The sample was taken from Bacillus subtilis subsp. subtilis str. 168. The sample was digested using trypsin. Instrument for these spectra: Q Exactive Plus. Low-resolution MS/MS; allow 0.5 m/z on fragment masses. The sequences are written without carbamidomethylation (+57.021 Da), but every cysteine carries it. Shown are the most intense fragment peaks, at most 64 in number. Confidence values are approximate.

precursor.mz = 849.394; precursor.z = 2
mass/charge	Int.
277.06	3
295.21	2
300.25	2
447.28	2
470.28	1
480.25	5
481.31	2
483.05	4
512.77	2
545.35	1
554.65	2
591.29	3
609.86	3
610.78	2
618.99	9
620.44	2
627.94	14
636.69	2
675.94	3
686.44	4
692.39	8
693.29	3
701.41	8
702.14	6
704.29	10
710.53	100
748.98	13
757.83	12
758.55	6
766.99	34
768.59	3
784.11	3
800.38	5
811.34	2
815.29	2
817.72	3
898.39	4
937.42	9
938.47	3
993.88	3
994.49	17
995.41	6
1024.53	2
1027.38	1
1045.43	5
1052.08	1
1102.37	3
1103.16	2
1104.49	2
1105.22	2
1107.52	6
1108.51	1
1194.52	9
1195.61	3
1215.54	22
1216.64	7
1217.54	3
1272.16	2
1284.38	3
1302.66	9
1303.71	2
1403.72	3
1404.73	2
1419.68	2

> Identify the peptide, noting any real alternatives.
YDPQSLGHFGLSTEF [confident]

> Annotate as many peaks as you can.
y2-H2O at 277.06; y4 at 483.05; b5 at 591.29; y13-H2O++ at 701.41; b6 at 704.29; y13++ at 710.53; b14-H2O++ at 757.83; b14++ at 766.99; y7 at 800.38; b8 at 898.39; y8 at 937.42; y8 13C at 938.47; y9 at 994.49; y9 13C at 995.41; b9 at 1045.43; b10 at 1102.37; y10 at 1107.52; y10 13C at 1108.51; y11 at 1194.52; y11 13C at 1195.61; b11 at 1215.54; b11 13C at 1216.64; b12 at 1302.66; b12 13C at 1303.71; b13 at 1403.72; b13 13C at 1404.73

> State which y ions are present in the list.
y4, y7, y8, y9, y10, y11 and y13.